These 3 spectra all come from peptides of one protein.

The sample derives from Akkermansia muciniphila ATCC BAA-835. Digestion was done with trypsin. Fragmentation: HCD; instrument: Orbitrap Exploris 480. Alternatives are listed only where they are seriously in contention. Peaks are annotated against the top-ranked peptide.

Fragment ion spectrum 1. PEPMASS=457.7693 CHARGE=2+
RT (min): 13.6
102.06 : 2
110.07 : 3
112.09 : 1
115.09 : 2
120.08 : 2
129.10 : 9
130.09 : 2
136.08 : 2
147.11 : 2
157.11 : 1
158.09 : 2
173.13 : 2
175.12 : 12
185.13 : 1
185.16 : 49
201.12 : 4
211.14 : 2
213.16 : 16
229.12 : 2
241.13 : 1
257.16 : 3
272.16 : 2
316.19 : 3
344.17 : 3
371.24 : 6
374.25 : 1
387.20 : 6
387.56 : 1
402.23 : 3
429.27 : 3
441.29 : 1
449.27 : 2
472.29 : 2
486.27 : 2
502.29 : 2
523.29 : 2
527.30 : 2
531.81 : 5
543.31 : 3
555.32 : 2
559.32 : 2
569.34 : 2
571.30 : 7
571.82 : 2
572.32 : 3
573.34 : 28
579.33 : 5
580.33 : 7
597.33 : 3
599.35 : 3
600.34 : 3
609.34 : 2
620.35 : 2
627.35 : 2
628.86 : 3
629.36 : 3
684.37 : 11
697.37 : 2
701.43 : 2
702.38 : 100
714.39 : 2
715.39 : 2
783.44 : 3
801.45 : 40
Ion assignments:
702.38 y6
185.16 a2
801.45 y7
573.34 y5
213.16 b2
684.37 y6-H2O
387.20 internal-ETR
201.12 y2-H2O
599.35 b5
316.19 y3
783.44 y7-H2O
229.12 internal-VE
211.14 internal-PL
555.32 y5-H2O
486.27 internal-VETR
472.29 y4
102.06 Imm-E
112.09 Imm-R-NH3
What it could be:
1. IVETRPLS | near certain, 99%

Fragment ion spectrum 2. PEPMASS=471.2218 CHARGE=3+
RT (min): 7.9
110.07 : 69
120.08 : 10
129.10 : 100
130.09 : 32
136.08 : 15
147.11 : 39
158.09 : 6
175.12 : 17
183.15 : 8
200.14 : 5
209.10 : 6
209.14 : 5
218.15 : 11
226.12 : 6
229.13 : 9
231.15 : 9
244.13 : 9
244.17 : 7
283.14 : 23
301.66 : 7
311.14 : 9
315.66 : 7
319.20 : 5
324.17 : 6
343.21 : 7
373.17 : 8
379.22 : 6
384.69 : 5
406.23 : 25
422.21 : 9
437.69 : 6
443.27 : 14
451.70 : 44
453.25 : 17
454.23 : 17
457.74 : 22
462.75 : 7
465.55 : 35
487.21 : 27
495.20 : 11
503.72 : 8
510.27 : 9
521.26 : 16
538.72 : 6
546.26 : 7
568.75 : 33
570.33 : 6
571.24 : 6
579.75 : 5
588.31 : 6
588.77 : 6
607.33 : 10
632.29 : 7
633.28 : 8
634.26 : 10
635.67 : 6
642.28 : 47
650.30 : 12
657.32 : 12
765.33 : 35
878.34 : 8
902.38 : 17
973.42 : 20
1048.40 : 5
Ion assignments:
129.10 y1-H2O
110.07 Imm-H
642.28 y11 2+
451.70 y8 2+
147.11 y1
465.55 parent-NH3 3+
765.33 y7
568.75 y10 2+
130.09 y1-NH3
487.21 y9 2+
406.23 y4
283.14 internal-FY-CO
973.42 y9
902.38 y8
521.26 y5
136.08 Imm-Y
650.30 y6
218.15 y2
495.20 b8-NH3 2+
120.08 Imm-F
510.27 b4
311.14 internal-FY
422.21 b3-NH3
373.17 b6-NH3 2+
633.28 b11 2+
503.72 b8 2+
632.29 y6-H2O
315.66 b5-NH3 2+
324.17 b5 2+
209.10 internal-AH
538.72 b9-NH3 2+
437.69 b7-NH3 2+
319.20 y3
200.14 y2-H2O
What it could be:
1. KFYAHDEN[+0.9840]STAK | near certain, 99%

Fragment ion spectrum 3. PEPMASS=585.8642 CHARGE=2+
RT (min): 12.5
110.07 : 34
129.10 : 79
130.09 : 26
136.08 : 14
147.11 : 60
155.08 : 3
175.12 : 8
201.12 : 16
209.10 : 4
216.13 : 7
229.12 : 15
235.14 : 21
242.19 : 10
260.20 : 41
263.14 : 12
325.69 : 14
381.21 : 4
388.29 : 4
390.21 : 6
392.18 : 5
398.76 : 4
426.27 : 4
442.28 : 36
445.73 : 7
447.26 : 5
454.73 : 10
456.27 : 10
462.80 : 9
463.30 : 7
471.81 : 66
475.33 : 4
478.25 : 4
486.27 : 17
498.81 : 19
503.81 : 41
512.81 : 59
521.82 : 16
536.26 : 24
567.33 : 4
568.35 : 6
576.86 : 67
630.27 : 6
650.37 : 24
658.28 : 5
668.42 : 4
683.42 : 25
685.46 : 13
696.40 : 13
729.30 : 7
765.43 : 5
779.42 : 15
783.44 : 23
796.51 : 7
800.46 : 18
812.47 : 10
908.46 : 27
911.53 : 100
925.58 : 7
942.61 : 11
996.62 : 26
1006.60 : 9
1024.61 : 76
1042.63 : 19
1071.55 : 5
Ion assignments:
911.53 b8
129.10 y1-H2O
1024.61 b9
576.86 parent-H2O 2+
471.81 y8 2+
147.11 y1
512.81 b9 2+
260.20 y2
503.81 b9-H2O 2+
130.09 y1-NH3
996.62 a9
783.44 b7
486.27 b4
201.12 a2
229.12 b2
696.40 b6
685.46 y6
942.61 y8
242.19 y2-H2O
456.27 b8 2+
1006.60 b9-H2O
462.80 y8-H2O 2+
216.13 internal-SK
463.30 y8-NH3 2+
925.58 y8-NH3
447.26 b8-H2O 2+
765.43 b7-H2O
388.29 y3
426.27 internal-PLSK
475.33 y4
What it could be:
1. VETRPLSKLK | near certain, 99%

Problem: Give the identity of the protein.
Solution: Small ribosomal subunit protein uS17 (rpsQ, B2UMT0).

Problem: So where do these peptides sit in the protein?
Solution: KFYAHDENSTAK (52-63), IVETRPLS (70-77), VETRPLSKLK (71-80).

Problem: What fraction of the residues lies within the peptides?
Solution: 23 of 90 residues covered (26%).